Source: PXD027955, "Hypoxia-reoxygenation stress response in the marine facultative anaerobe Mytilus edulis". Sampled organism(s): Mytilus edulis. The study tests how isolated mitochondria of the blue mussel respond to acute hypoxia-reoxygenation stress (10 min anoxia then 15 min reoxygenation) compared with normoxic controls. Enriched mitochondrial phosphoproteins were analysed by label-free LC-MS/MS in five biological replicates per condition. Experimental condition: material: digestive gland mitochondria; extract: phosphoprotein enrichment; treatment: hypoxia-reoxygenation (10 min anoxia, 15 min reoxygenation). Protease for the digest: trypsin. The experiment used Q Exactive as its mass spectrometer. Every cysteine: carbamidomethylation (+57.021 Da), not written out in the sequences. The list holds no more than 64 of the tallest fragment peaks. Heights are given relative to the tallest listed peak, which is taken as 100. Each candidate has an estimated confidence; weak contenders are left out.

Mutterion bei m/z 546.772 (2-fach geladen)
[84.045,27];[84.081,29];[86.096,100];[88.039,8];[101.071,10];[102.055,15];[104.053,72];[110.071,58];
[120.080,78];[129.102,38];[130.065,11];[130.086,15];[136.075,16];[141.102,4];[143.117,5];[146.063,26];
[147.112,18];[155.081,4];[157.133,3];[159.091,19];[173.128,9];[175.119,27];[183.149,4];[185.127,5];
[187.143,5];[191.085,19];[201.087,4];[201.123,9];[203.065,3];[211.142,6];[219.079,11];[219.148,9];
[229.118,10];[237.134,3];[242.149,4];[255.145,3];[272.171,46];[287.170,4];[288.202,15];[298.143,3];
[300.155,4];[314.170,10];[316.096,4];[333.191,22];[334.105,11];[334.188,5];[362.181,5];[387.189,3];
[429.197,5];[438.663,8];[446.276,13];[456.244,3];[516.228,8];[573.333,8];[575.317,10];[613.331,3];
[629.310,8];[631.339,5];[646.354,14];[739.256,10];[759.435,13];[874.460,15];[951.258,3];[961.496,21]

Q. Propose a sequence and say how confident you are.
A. MSDLAELWK - high, 99%

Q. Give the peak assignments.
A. imm. E-H2O (84.045), imm. K-NH3 (84.081), imm. L/I (86.096), imm. D (88.039), imm. E (102.055), imm. M (104.053), y1-H2O (129.102), y1-NH3 (130.086), y1 (147.112), imm. W (159.091), a2 (191.085), b2 (219.079), int. DLA (300.155), int. LAE (314.170), b3-H2O (316.096), y2 (333.191), b3 (334.105), int. SDLA (387.189), int. DLAE (429.197), y3 (446.276), y4 (575.317), y5 (646.354), y6 (759.435), y7 (874.460), y8 (961.496)

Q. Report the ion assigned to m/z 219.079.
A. At m/z 219.079 the ion is b2, which denotes the first 2 residues (MS), charge 1+.

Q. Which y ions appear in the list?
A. y1, y2, y3, y4, y5, y6, y7 and y8.